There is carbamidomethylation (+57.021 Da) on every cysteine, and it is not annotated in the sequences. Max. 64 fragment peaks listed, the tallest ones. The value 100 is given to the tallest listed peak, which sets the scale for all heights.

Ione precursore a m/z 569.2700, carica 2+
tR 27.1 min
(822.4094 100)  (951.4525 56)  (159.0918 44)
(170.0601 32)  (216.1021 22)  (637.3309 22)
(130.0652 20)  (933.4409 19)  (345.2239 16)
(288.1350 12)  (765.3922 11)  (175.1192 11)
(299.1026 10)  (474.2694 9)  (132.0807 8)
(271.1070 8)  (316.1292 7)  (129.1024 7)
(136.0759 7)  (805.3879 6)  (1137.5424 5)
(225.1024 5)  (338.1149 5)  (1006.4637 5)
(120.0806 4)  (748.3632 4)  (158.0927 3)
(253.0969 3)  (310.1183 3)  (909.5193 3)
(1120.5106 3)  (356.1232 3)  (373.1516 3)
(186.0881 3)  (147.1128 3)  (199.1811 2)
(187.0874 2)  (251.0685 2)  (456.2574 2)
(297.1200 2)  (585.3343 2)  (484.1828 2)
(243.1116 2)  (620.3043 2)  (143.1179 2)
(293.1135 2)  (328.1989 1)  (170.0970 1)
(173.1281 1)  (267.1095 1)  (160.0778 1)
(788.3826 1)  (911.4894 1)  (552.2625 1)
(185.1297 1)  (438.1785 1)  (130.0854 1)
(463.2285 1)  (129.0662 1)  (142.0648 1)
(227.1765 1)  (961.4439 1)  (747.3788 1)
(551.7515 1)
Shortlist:
* WQ(deam)GQYEGLR (confident)
Monoisotopic mass: 1136.5251 Da | Intensity explained: 68% | Organism: Homo sapiens | Observed mass: 1136.525 Da
Fragment annotation:
  136.0759 imm(Y)
  158.0927 y1-NH3+
  159.0918 imm(W)
  175.1192 y1+
  186.0881 internal GQ
  288.1350 a2+
  293.1135 internal YE
  299.1026 b2-NH3+
  316.1292 b2+
  328.1989 y3-NH3+
  345.2239 y3+
  356.1232 b3-NH3+
  373.1516 b3+
  456.2574 y4-H2O+
  474.2694 y4+
  484.1828 b4-NH3+
  620.3043 y5-NH3+
  637.3309 y5+
  747.3788 y6-H2O+
  748.3632 y6-NH3+
  765.3922 y6+
  805.3879 y7-NH3+
  822.4094 y7+
  933.4409 y8-H2O+
  951.4525 y8+

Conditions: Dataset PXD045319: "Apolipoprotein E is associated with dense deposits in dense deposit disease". The sample derives from Homo sapiens. Sample details: material: laser-microdissected glomeruli (FFPE kidney biopsy). The sample was digested using trypsin.